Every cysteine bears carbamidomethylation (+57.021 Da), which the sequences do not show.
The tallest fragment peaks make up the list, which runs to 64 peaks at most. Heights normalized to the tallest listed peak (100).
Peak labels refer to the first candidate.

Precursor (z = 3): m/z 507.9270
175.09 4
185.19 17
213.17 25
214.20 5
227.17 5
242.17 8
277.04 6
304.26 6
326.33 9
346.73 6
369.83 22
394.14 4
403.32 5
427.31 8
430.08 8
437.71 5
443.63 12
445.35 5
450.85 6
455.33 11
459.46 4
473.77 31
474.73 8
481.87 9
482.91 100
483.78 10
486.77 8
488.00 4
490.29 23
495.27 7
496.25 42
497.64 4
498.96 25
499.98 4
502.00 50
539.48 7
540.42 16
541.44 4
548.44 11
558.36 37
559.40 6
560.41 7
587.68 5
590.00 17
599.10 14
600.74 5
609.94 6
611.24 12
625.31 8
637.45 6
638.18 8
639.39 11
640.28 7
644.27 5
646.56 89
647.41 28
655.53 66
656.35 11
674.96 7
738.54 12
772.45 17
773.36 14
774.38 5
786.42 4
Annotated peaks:
482.91 y8 2+
655.53 y11 2+
502.00 p-H2O 3+
558.36 b5
473.77 y8-H2O 2+
213.17 b2
490.29 y4
369.83 y6 2+
185.19 a2
599.10 y10 2+
548.44 y9 2+
326.33 b3
427.31 b4
560.41 b10 2+
304.26 y2
609.94 b11 2+
559.40 b5 iso1
403.32 y3
175.09 y1
Sequence: VILTMPETM(ox)SVER
Assignment confidence: near certain, 99%
Modified residues: oxidation on M9 | Theoretical neutral mass: 1520.7579 Da | Share of listed intensity explained: 47% | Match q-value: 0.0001 | Neutral mass: 1520.759 Da | Order not shown by the fragments: V1-I2, P6-E7, T8-M9

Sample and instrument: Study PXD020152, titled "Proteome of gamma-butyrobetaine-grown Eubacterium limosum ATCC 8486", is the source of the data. The sample under study is from Eubacterium limosum. Conditions of this sample: strain: ATCC 8486; genome: CP019962.1; material: cells; treatment: gamma-butyrobetaine as growth substrate; dose: 50 mM; medium: defined anaerobic low salt medium. Peptides were produced with trypsin as the protease. What were the spectra measured on? Orbitrap Fusion. The fragment scans are low resolution (about ±0.5 m/z).